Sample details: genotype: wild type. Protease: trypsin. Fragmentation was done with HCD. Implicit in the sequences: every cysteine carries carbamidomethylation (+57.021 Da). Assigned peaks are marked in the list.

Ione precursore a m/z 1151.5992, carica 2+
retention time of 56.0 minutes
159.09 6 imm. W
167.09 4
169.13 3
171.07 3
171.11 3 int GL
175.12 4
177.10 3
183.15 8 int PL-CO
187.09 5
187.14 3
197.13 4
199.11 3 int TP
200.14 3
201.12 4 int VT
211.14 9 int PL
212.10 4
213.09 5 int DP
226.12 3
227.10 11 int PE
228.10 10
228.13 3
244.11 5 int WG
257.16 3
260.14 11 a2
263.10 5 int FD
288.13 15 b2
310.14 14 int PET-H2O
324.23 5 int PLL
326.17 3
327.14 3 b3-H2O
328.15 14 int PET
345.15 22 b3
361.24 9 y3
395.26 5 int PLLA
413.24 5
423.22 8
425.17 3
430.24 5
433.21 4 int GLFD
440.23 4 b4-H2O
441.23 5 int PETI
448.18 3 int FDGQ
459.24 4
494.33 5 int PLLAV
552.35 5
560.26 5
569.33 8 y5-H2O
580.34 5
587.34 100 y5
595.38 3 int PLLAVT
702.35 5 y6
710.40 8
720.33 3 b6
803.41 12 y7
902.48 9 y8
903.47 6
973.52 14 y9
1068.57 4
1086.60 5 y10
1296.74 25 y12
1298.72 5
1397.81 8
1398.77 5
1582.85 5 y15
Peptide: TWGLFDGQTPLLAVTDPETIK
Confidence: confident
Could also be: none
PTMs: none; Molecular formula: C106H164N24O33; Theoretical neutral mass: 2301.1893 Da; Precursor error: -2.4 ppm; Matched intensity: 73%; Cleavages seen: 11 of 20; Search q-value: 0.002; Observed mass: 2301.184 Da